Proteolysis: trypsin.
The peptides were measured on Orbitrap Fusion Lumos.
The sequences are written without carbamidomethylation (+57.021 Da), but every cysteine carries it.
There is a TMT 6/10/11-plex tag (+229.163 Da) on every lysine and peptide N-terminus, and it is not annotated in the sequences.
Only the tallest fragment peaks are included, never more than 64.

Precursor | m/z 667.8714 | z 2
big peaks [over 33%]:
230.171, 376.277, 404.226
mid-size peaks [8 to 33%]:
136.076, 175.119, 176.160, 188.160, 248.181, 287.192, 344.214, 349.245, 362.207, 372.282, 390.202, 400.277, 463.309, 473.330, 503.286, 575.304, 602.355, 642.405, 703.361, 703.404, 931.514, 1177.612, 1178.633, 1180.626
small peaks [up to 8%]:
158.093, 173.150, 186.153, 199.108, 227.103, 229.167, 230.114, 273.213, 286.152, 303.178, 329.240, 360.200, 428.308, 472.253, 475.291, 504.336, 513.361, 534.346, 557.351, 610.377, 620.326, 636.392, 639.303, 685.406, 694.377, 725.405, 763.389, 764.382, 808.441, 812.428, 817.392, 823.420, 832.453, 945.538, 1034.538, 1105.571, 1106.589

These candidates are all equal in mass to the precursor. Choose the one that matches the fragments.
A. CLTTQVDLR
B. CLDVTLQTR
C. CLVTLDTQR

C, peptide CLVTLDTQR. Series b and y, matched ions: 5 for A, 7 for B and 10 for C.

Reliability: 99%
Annotation: 158.093 (y1-NH3) | 175.119 (y1) | 230.171 (cleaved tag) | 286.152 (y2-NH3) | 303.178 (y2) | 362.207 (a1) | 390.202 (b1) | 404.226 (y3) | 475.291 (a2) | 503.286 (b2) | 602.355 (b3) | 703.404 (b4) | 832.453 (y7) | 931.514 (b6) | 945.538 (y8)